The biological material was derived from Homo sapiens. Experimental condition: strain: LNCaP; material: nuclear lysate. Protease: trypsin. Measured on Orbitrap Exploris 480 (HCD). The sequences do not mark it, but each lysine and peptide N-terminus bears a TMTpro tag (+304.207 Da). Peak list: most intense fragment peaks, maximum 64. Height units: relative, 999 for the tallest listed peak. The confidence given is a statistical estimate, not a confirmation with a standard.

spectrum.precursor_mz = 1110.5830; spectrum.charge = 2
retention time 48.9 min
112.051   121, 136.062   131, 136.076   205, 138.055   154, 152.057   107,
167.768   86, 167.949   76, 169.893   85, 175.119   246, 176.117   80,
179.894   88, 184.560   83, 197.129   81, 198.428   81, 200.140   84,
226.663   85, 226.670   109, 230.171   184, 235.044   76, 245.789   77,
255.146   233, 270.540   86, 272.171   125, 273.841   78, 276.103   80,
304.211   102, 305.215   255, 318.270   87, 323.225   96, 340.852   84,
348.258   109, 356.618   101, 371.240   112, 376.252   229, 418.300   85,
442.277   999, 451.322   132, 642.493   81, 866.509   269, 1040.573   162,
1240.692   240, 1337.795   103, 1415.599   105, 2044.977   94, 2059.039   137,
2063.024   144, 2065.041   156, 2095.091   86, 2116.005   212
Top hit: AGMSSNQSISSPVLDAVPR
Conf.: 90%
Modified residues: only the fixed ones; Elemental formula: C87[13C]7H159N25[15N]2O32S; Precursor error: -1.2 ppm; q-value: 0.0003; Protein match: Serine/arginine repetitive matrix protein 2 (SRRM2, Q9UQ35); Location: 1394-1412; Taxon: Homo sapiens; Residues whose order the peaks leave open: G2-Q7, S8-I9, P12-D15
Assignments: 175.12: y1 | 255.15: y2-NH3 | 272.17: y2 | 276.10: internal-GMS | 305.22: whole tag | 348.26: a1 | 371.24: y3 | 376.25: b1 | 442.28: y4 | 866.51: y8 | 1040.57: y10 | 1240.69: y12